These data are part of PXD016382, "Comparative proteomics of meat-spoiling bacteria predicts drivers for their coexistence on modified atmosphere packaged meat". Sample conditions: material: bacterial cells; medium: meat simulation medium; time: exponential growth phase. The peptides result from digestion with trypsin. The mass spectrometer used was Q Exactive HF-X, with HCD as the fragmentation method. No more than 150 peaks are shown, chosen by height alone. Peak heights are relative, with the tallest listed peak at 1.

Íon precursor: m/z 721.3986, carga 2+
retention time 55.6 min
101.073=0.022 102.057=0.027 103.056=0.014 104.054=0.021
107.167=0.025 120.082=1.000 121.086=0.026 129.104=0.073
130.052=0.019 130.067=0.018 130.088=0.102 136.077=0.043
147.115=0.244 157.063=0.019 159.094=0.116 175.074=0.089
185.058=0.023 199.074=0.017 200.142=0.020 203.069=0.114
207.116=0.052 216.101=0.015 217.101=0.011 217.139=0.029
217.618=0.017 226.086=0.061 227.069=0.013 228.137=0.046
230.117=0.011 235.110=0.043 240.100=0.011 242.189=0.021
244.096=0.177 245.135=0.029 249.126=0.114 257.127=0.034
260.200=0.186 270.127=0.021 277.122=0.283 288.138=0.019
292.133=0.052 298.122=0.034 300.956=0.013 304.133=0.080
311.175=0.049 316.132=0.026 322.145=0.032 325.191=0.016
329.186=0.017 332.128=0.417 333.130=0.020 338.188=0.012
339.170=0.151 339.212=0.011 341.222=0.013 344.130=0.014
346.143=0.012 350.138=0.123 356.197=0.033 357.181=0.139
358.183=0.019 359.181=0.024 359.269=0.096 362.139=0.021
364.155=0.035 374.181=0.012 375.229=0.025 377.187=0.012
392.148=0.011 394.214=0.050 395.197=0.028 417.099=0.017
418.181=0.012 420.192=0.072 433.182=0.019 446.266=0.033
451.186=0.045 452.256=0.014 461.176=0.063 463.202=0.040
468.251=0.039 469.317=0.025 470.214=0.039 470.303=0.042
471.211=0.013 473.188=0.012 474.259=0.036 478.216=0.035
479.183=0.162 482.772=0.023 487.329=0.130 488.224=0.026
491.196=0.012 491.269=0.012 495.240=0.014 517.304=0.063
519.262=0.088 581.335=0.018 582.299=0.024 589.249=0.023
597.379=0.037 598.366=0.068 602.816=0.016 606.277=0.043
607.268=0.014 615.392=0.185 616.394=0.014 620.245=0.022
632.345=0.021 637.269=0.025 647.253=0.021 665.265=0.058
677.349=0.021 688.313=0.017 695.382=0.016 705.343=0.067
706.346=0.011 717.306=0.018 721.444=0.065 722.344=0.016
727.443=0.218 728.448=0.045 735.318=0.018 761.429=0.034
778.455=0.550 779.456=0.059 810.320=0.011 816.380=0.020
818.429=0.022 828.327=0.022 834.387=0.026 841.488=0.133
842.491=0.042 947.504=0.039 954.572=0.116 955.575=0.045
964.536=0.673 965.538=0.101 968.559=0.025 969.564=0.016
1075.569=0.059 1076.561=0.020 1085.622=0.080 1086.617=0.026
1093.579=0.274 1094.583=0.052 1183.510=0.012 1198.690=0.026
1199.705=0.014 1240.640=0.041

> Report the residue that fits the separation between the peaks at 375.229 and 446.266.
Here the gap is 71.037, a match for alanine (A) with its residue mass of 71.037.

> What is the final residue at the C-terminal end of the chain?
Residue: lysine (K).

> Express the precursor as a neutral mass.
Multiplying (m/z − 1.00728) by 2 gives a neutral mass of 1440.783 Da.

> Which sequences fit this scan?
ENLMLNPIAADIK (99%)

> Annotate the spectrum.
147.115 y1 | 727.443 y7 | 260.200 y2 | 244.096 b2 | 339.170 b3-H2O | 357.181 b3 | 841.488 y8 | 954.572 y9 | 130.088 y1-NH3 | 1085.622 y10 | 129.104 y1-H2O | 517.304 y5 | 226.086 b2-H2O | 955.575 y9 13C | 728.448 y7 13C | 842.491 y8 13C | 468.251 int(PIAAD) | 470.214 b4-H2O | 446.266 y4 | 102.057 a1 | 1198.690 y11 | 488.224 b4 | 1086.617 y10 13C | 375.229 y3 | 359.181 int(NLM) | 242.189 y2-H2O | 104.054 M immonium | 358.183 b3 13C | 581.335 int(PIAADI) | 329.186 a3 | 325.191 int(LNP) | 216.101 a2 | 227.069 b2-NH3

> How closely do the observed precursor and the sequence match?
+12.5 ppm, based on a calculated m/z of 721.3896.

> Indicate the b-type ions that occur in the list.
b2, b3 and b4.

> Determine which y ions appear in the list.
y1, y2, y3, y4, y5, y7, y8, y9, y10 and y11.

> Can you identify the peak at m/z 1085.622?
The ion y10 accounts for m/z 1085.622: the last 10 residues (MLNPIAADIK), charge 1+.